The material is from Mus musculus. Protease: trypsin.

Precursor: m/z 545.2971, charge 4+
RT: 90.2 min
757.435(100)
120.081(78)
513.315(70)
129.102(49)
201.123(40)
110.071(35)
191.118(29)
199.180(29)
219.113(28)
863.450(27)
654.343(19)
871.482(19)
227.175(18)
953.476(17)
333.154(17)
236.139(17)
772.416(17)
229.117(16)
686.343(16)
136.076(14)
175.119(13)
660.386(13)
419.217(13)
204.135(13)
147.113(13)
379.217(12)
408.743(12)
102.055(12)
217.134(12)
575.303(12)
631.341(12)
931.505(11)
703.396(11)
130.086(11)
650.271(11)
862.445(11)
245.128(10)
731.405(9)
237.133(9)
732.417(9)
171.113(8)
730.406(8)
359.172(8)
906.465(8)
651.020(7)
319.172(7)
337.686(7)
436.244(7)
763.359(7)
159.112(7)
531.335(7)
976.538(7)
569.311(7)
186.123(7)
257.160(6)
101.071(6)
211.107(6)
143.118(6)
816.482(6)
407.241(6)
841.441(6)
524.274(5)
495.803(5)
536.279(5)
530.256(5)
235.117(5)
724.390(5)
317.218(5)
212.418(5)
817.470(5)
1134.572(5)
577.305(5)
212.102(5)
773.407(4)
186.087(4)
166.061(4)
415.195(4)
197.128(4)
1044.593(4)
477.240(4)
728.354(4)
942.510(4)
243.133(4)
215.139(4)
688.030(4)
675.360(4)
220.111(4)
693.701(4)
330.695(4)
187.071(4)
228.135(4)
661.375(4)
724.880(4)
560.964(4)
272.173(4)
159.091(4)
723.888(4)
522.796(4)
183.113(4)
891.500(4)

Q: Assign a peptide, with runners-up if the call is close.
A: VEGIVHPTTAEIDLKEEIGK - 99%

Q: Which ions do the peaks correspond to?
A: E immonium at 102.055, H immonium at 110.071, y1-18 at 129.102, y1-17 at 130.086, y1 at 147.113, y3^2 at 159.112, y2-18 at 186.123, a2 at 201.123, y2 at 204.135, b2-18 at 211.107, b2 at 229.117, y3 at 317.218, internal-GIVH at 407.241, y7^2 at 408.743, y9^2 at 522.796, y15^3 at 560.964, y5 at 575.303, y19^3 at 693.701, y6 at 703.396, y13^2 at 723.888, y13^2 13C at 724.390, y14^2 at 772.416, y7 at 816.482, y8 at 931.505, y9 at 1044.593, b11 at 1134.572

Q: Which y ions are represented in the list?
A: y1, y2, y3, y5, y6, y7, y8, y9, y13, y14, y15 and y19.

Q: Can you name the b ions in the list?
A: b2 and b11.